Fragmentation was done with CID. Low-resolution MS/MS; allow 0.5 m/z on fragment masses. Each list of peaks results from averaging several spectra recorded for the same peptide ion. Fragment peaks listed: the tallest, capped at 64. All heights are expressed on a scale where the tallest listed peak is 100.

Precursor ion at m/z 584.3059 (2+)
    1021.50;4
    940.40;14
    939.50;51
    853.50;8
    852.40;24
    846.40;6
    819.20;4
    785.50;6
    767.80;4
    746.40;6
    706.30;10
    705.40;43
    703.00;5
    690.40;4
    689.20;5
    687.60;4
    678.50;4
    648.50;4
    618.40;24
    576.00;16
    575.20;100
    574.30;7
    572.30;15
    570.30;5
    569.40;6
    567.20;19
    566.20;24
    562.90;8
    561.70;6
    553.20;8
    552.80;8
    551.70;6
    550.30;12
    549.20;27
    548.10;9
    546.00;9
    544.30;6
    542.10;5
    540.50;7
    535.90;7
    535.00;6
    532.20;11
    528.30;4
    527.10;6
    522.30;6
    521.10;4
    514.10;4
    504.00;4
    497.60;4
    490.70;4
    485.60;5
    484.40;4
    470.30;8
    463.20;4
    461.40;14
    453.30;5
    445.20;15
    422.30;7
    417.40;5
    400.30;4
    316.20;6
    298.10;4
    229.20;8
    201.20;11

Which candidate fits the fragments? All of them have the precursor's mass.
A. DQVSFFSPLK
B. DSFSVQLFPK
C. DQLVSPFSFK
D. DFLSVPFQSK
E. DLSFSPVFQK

E - DLSFSPVFQK.

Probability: 99%
Peak assignments: 422.30: y3, 618.40: y5, 705.40: y6, 852.40: y7, 939.50: y8, 470.30: y8++, 229.20: b2, 316.20: b3, 463.20: b4, 550.30: b5, 746.40: b7, 1021.50: b9, 461.40: y8-H2O++, 298.10: b3-H2O, 445.20: b4-H2O, 532.20: b5-H2O, 201.20: a2, 522.30: a5, 575.20: p-H2O++, 706.30: y6 isotope, 853.50: y7 isotope, 940.40: y8 isotope